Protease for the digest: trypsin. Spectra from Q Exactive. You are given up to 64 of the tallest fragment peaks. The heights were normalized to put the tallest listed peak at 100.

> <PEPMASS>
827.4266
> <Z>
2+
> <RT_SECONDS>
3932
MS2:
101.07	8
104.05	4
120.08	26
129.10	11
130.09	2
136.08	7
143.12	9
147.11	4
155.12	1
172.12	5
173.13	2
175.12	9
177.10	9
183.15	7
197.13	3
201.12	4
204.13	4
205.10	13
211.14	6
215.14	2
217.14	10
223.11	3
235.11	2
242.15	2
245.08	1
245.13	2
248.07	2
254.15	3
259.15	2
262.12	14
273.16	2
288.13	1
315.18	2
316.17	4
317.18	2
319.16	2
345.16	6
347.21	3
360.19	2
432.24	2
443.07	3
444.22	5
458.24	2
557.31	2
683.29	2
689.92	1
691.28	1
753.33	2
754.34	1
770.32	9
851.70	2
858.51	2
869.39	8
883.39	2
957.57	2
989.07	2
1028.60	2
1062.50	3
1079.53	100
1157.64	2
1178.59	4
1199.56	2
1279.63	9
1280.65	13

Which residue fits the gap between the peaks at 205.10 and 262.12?
Here the gap is 57.02, a match for glycine (G) with its residue mass of 57.02.

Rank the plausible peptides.
GFGITVPLVSC(cam)YGAGR [99%]

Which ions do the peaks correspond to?
immonium F (120.08); immonium Y (136.08); int. TV-CO (173.13); y1 (175.12); a2 (177.10); int. PL-CO (183.15); int. VP (197.13); int. TV (201.12); b2 (205.10); int. PL (211.14); int. IT (215.14); int. SC(cam) (248.07); b3 (262.12); y4 (360.19); b5-H2O (458.24); b6-H2O (557.31); y6 (683.29); y7 (770.32); y8 (869.39); y10-NH3 (1062.50); y10 (1079.53); y11 (1178.59); y12 (1279.63)

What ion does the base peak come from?
At m/z 1079.53: y10, corresponding to the last 10 residues (PLVSCYGAGR), charge 1+.